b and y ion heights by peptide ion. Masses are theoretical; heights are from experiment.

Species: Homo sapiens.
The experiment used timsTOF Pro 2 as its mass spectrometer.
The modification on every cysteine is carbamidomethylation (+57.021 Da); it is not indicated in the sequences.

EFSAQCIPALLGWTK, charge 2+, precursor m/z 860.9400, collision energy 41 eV
mz[435.187]=548 (b4)
mz[491.261]=530 (y4)
mz[563.246]=439 (b5)
mz[604.345]=256 (y5)
mz[717.429]=591 (y6)
mz[723.277]=725 (b6)
mz[788.466]=360 (y7)
mz[836.361]=500 (b7)
mz[885.519]=999 (y8)
mz[998.603]=475 (y9)
mz[1004.451]=372 (b9)
mz[1158.634]=658 (y10)
mz[1230.619]=305 (b11)
mz[1286.693]=463 (y11)
mz[1287.640]=749 (b12)
mz[1357.730]=311 (y12)

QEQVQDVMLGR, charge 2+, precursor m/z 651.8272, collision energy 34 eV
mz[386.167]=929 (b3)
mz[476.265]=542 (y4)
mz[485.235]=720 (b4)
mz[575.333]=775 (y5)
mz[690.360]=999 (y6)
mz[728.321]=720 (b6)
mz[818.419]=503 (y7)
mz[917.487]=457 (y8)
mz[958.430]=720 (b8)
mz[1045.546]=503 (y9)

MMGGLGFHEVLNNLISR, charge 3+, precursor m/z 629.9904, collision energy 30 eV
mz[375.235]=390 (y3)
mz[490.215]=127 (b5)
mz[602.362]=310 (y5)
mz[671.367]=33 (y11^2)
mz[699.878]=626 (y12^2)
mz[700.826]=410 (b13^2)
mz[716.405]=243 (y6)
mz[756.420]=496 (y13^2)
mz[784.931]=206 (y14^2)
mz[813.442]=999 (y15^2)
mz[829.489]=233 (y7)
mz[878.962]=982 (y16^2)
mz[928.557]=200 (y8)
mz[1057.600]=173 (y9)
mz[1059.475]=233 (b10)
mz[1194.659]=789 (y10)

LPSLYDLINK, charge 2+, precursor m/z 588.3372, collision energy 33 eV
mz[374.240]=924 (y3)
mz[487.324]=691 (y4)
mz[602.351]=290 (y5)
mz[689.350]=971 (b6)
mz[765.414]=747 (y6)
mz[802.435]=915 (b7)
mz[878.498]=999 (y7)
mz[965.530]=588 (y8)

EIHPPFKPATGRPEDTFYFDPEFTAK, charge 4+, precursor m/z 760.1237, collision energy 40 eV
mz[319.198]=991 (y3)
mz[380.193]=492 (b3)
mz[404.198]=921 (y7^2)
mz[574.298]=515 (b5)
mz[595.309]=437 (y5)
mz[683.322]=999 (y11^2)
mz[692.361]=749 (y6)
mz[721.367]=531 (b6)
mz[807.388]=570 (y7)
mz[849.462]=632 (b7)
mz[954.457]=687 (y8)
mz[1046.487]=624 (y18^2)
mz[1116.050]=898 (b19^2)
mz[1398.177]=70 (y24^2)

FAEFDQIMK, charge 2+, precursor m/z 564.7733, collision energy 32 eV
mz[278.153]=877 (y2)
mz[519.296]=999 (y4)
mz[634.323]=351 (y5)
mz[738.309]=609 (b6)
mz[781.391]=809 (y6)
mz[910.434]=351 (y7)
mz[981.471]=599 (y8)

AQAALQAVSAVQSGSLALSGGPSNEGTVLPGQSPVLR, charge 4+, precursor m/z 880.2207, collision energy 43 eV
mz[271.140]=168 (b3)
mz[288.203]=205 (y2)
mz[342.177]=399 (b4)
mz[427.248]=619 (y8^2)
mz[455.261]=999 (b5)
mz[484.324]=310 (y4)
mz[571.356]=425 (y5)
mz[583.320]=384 (b6)
mz[654.357]=749 (b7)
mz[699.415]=112 (y6)
mz[753.425]=369 (b8)
mz[756.436]=671 (y7)
mz[825.944]=186 (y16^2)
mz[840.457]=104 (b9)
mz[853.489]=928 (y8)
mz[911.495]=134 (b10)
mz[926.482]=380 (y19^2)
mz[966.573]=403 (y9)
mz[983.024]=280 (y20^2)
mz[1010.563]=183 (b11)
mz[1065.641]=425 (y10)
mz[1138.621]=280 (b12)
mz[1166.689]=253 (y11)
mz[1223.711]=101 (y12)
mz[1282.675]=190 (b14)

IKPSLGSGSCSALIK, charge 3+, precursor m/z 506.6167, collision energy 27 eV
mz[444.318]=841 (y4)
mz[531.350]=999 (y5)
mz[638.832]=705 (y13^2)
mz[740.430]=561 (b8)
mz[835.434]=417 (y8)
mz[1258.646]=370 (b13)

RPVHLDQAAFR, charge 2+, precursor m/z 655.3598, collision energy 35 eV
mz[322.187]=406 (y2)
mz[393.224]=246 (y3)
mz[490.288]=262 (b4)
mz[592.320]=999 (y5)
mz[603.373]=341 (b5)
mz[707.347]=410 (y6)
mz[718.399]=835 (b6)
mz[820.431]=432 (y7)
mz[846.458]=301 (b7)
mz[917.495]=203 (b8)
mz[957.490]=193 (y8)
mz[988.532]=65 (b9)
mz[1056.558]=108 (y9)
mz[1135.601]=200 (b10)
mz[1153.611]=252 (y10)

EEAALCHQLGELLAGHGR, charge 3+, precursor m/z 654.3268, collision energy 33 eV
mz[305.675]=684 (y6^2)
mz[330.130]=274 (b3)
mz[426.221]=672 (y4)
mz[470.203]=483 (b8^2)
mz[497.258]=344 (y5)
mz[555.256]=647 (b10^2)
mz[575.820]=381 (y11^2)
mz[610.342]=999 (y6)
mz[619.777]=426 (b11^2)
mz[644.349]=442 (y12^2)
mz[723.426]=274 (y7)
mz[724.365]=381 (y13^2)
mz[780.907]=397 (y14^2)
mz[811.340]=74 (b7)
mz[816.425]=418 (y15^2)
mz[851.944]=295 (y16^2)
mz[852.469]=426 (y8)
mz[909.490]=192 (y9)
mz[916.465]=369 (y17^2)
mz[1022.574]=332 (y10)
mz[1109.504]=262 (b10)
mz[1150.633]=377 (y11)
mz[1287.692]=246 (y12)
mz[1447.722]=221 (y13)

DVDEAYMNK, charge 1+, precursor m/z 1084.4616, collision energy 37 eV
mz[392.196]=699 (y3)
mz[530.209]=579 (b5)
mz[555.260]=999 (y4)
mz[626.297]=559 (y5)
mz[693.273]=440 (b6)
mz[755.339]=586 (y6)
mz[824.313]=420 (b7)
mz[870.366]=533 (y7)